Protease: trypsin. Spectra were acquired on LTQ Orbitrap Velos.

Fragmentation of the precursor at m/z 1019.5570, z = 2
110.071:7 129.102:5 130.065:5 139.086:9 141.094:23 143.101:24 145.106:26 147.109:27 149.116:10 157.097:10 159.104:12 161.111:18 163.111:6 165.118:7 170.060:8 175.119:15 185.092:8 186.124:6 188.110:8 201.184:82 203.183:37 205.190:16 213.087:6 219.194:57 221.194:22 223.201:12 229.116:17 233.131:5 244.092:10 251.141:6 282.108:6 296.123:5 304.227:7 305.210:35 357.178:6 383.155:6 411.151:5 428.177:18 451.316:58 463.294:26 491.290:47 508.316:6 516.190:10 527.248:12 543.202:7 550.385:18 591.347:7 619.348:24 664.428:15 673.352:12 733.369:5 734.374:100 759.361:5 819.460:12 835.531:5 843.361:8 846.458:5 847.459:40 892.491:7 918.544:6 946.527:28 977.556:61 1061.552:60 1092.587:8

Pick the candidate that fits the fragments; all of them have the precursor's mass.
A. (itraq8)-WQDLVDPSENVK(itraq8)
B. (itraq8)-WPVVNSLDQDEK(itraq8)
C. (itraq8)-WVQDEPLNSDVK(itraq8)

The peptide is (itraq8)-WQDLVDPSENVK(itraq8) (A).

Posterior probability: 0.99
Marked peaks:
* 157.097 = int. PS-CO
* 185.092 = int. PS
* 213.087 = int. DP
* 229.116 = int. DL
* 244.092 = int. QD
* 305.210 = cleaved tag
* 357.178 = int. QDL
* 428.177 = int. PSEN
* 451.316 = y_1
* 463.294 = a_1
* 491.290 = b_1
* 527.248 = int. PSENV
* 550.385 = y_2
* 619.348 = b_2
* 664.428 = y_3
* 734.374 = b_3
* 819.460 = a_4
* 847.459 = b_4
* 946.527 = b_5
* 977.556 = y_6
* 1061.552 = b_6
* 1092.587 = y_7